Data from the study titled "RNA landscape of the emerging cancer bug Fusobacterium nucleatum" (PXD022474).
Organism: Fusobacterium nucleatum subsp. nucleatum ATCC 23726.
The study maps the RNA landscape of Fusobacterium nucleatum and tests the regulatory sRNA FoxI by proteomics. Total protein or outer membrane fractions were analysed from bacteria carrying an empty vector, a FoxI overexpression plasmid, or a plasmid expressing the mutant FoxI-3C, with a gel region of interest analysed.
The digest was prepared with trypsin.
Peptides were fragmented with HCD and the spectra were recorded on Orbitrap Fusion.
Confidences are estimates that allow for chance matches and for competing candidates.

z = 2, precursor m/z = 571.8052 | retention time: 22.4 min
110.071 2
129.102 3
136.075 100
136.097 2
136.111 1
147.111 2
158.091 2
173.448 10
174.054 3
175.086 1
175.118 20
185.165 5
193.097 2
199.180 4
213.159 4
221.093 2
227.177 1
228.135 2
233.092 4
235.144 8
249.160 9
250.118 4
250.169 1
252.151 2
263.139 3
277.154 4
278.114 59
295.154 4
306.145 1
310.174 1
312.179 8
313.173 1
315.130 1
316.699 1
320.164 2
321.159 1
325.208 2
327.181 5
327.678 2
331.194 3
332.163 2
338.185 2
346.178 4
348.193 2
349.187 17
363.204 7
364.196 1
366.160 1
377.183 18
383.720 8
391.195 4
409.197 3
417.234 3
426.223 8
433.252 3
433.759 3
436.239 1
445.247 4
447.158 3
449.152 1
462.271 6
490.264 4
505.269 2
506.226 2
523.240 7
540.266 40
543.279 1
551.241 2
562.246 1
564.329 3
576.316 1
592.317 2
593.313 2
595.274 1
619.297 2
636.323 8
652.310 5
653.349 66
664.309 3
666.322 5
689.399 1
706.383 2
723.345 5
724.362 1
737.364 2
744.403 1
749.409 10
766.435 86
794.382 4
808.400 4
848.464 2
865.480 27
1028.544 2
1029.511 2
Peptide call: GGYVLINNHR
ID confidence: 99%
PTMs: none; Calculated mass: 1141.5992 Da; Error: -3.0 ppm; Bonds covered: 7 of 9; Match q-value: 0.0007; Source protein: Alanine racemase (alr, Q8RGA2); Protein positions: 281-290; Residues the ladder does not order: G1-Y3
Assigned peaks:
- 175.118: y(1)
- 312.179: y(2)
- 426.223: y(3)
- 540.266: y(4)
- 653.349: y(5)
- 327.181: y(5)++
- 766.435: y(6)
- 383.720: y(6)++
- 433.252: y(7)++
- 278.114: b(3)
- 377.183: b(4)
- 490.264: b(5)
- 158.091: y(1)-NH3
- 295.154: y(2)-NH3
- 409.197: y(3)-NH3
- 523.240: y(4)-NH3
- 636.323: y(5)-NH3
- 749.409: y(6)-NH3
- 250.118: a(3)
- 349.187: a(4)
- 462.271: a(5)
- 185.165: int VL-CO
- 193.097: int GY-CO
- 199.180: int LI-CO
- 213.159: int VL
- 221.093: int GY
- 227.177: int LI
- 228.135: int IN
- 235.144: int YV-CO
- 263.139: int YV
- 320.164: int GYV
- 110.071: immonium H
- 136.075: immonium Y